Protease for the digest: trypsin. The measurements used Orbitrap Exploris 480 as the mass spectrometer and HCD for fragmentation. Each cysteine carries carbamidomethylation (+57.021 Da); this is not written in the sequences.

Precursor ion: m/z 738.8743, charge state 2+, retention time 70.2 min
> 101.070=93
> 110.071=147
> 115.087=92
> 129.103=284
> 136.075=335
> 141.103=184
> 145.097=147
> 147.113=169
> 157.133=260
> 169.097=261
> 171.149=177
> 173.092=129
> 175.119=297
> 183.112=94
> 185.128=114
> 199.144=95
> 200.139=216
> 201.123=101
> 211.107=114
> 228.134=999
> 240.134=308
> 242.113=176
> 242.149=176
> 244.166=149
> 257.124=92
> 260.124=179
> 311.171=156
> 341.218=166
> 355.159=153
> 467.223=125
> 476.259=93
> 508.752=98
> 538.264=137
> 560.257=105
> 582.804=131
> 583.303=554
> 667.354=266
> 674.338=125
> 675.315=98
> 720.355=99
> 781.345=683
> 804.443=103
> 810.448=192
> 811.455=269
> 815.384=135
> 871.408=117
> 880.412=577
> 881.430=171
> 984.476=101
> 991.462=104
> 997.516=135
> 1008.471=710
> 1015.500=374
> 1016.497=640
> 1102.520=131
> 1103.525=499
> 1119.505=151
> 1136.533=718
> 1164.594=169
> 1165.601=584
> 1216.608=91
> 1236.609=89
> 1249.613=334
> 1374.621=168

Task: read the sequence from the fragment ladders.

With m/z 738.8743 and charge 2+, the precursor has a neutral mass of 1475.734 Da.

y ions: C-terminus first, starting mass water plus a proton (19.018):
y1 175.119: +156.101 = R
y3 467.223: +292.104 = tentatively E + Y, order unknown
y4 538.264: +71.041 = A
y6 781.345: +243.081 = tentatively D + Q, or E + N, or G + W, order unknown
y7 880.412: +99.067 = V
y8 1008.471: +128.059 = Q
y9 1136.533: +128.062 = Q
y10 1249.613: +113.080 = L/I
MH+ - last y ion: 227.13 = tentatively A + R, or L/I + N, or Q + V, order unknown

b series | from N-terminus | start H+ (1.007):
b2 228.134: +227.127 = tentatively A + R, or L/I + N, or Q + V, order unknown
b3 341.218: +113.084 = L/I
b 810.448: +469.230 = an unread stretch

Joining the ladders at b 810.448 and y 781.345: 114.04 = N
Joining the ladders at b 810.448 and y 538.264: 129.04 = E

So far the sequence reads [gap 227.127]LQQVNEA[gap 292.104]R, with masses in place of the unread parts. Each L may be isoleucine.

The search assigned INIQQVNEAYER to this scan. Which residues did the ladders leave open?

227.127 = IN (calculated 227.127)
292.104 = YE (calculated 292.106)
Peptide mass: 1475.737 Da (calculated).

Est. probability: 0.99
Peak identities:
175.119: y1
467.223: y3
538.264: y4
781.345: y6
880.412: y7
1008.471: y8
1136.533: y9
1249.613: y10
228.134: b2
341.218: b3
810.448: b7
1119.505: y9-NH3
560.257: y9-NH3 2+
211.107: b2-NH3
200.139: a2
101.070: imm Q
136.075: imm Y